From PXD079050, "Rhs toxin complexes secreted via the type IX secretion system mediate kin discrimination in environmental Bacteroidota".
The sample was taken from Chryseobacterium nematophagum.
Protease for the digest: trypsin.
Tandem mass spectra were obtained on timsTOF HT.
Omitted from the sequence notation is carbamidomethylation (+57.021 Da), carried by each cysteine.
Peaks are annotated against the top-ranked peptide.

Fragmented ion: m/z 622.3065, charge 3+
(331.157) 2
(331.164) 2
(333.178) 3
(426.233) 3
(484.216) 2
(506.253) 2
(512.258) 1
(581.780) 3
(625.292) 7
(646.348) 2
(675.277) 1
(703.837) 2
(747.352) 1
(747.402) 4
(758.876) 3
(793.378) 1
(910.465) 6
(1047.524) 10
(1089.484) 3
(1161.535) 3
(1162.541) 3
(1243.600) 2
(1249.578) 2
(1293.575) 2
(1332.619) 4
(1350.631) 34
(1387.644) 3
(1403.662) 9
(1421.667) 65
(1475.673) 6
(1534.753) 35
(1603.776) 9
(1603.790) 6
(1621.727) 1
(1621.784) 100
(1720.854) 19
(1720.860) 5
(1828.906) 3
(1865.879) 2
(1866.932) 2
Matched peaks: {"1621.784": "y15", "1421.667": "y13", "1534.753": "y14", "1350.631": "y12", "1720.854": "y16", "1047.524": "y9", "1403.662": "y13-H2O", "1603.776": "y15-H2O", "625.292": "y11^2", "910.465": "y8", "1332.619": "y12-H2O", "747.402": "y7", "333.178": "y3", "426.233": "b5-H2O", "1162.541": "y10", "758.876": "y14-H2O^2", "581.780": "y10^2", "331.164": "b4", "1249.578": "y11", "646.348": "y6"}
ID: GSVSLATSDHYTNAKGEK (99%)
Chemical formula: C78H125N23O30 | Intensity explained: 86% | Bond coverage: 12 of 17 | Protein: Single-stranded DNA-binding protein (ssb, A0A3M7TI54) | Protein's organism: Chryseobacterium nematophagum | Neutral mass: 1863.898 Da | Order not fixed by the main ion series: G1-S2, N13-K15, G16-K18